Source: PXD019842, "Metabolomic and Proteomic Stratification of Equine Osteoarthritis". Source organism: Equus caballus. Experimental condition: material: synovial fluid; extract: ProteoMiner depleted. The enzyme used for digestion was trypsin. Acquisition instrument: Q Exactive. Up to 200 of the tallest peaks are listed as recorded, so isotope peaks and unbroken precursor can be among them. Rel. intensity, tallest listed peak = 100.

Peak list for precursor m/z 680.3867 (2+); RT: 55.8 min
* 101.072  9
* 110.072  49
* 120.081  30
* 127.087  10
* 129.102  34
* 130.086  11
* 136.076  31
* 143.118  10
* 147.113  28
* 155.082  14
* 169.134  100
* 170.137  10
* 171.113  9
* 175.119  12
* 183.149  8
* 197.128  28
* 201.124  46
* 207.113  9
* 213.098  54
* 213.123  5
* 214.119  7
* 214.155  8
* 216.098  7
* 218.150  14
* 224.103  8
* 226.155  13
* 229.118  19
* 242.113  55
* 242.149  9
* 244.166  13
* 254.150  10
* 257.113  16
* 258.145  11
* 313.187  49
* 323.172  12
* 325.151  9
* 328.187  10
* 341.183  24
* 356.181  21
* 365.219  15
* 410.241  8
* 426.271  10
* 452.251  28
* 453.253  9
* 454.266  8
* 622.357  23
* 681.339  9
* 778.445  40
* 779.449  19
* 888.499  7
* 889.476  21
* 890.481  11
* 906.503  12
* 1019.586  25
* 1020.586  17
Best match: SGPVLQGVGISFAK [near certain, 99%]
Modifications: none | Elemental formula: C62H102N16O18 | Calculated monoisotopic mass: 1358.7558 Da | Error: +2.2 ppm | Backbone bonds with an ion: 9 of 13 | Protein match: Thrombospondin-4 (THBS4, F7E0P3) | Position in protein: 358-371 | Observed mass: 1358.759 Da | Cleavage: one end was not made by the enzyme
Labelled peaks: [(101.072, "Q immonium"), (120.081, "F immonium"), (127.087, "internal GP-CO"), (129.102, "y1-H2O"), (130.086, "y1-NH3"), (143.118, "internal GI-CO"), (147.113, "y1"), (155.082, "internal GP"), (169.134, "internal PV-CO"), (170.137, "internal PV-CO M+1"), (171.113, "internal GI"), (197.128, "internal PV"), (201.124, "y2-NH3"), (214.119, "a3"), (214.155, "internal LQ-CO"), (218.150, "y2"), (224.103, "b3-H2O"), (242.113, "b3"), (242.149, "internal LQ"), (254.150, "internal GPV"), (258.145, "internal GIS"), (313.187, "a4"), (323.172, "b4-H2O"), (341.183, "b4"), (365.219, "y3"), (426.271, "a5"), (452.251, "y4"), (453.253, "y4 M+1"), (454.266, "b5"), (622.357, "y6"), (778.445, "y8"), (779.449, "y8 M+1"), (888.499, "y9-H2O"), (889.476, "y9-NH3"), (890.481, "y9-NH3 M+1"), (906.503, "y9"), (1019.586, "y10"), (1020.586, "y10 M+1")]